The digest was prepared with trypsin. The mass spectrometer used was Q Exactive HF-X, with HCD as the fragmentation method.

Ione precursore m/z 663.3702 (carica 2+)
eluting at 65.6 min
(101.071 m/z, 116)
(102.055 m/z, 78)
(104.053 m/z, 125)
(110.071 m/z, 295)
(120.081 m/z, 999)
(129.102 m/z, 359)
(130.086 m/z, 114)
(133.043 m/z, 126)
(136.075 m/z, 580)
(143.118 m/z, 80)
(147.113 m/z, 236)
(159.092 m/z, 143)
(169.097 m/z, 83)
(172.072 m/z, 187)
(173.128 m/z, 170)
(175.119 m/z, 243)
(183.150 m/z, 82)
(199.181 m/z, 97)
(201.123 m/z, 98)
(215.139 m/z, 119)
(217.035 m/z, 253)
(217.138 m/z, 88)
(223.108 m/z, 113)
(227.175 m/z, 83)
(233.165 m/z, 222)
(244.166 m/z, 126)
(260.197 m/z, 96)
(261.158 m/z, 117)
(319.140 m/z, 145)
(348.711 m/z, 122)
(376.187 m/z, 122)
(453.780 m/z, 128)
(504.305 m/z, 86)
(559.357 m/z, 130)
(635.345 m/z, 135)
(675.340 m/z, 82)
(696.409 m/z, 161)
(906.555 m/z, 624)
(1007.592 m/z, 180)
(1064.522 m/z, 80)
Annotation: {"y1": 175.119, "y5": 559.357, "y6": 696.409, "y6(2+)": 348.711, "y8": 906.555, "y8(2+)": 453.780, "y9": 1007.592, "y9(2+)": 504.305, "b2": 172.072, "b3": 319.140, "internal-SL-28": 173.128, "internal-SL": 201.123, "immonium H": 110.071, "immonium F": 120.081}
First choice: NGFTPLHIASLR
Estimated confidence: high
PTMs: none
Calculated mass: 1324.7252 Da
Mass error: +0.5 ppm
Share of listed intensity explained: 48%
Cleavages seen: 6 of 11
Observed mass: 1324.726 Da
Order not shown by the fragments: N1-G2, P5-L6, I8-L11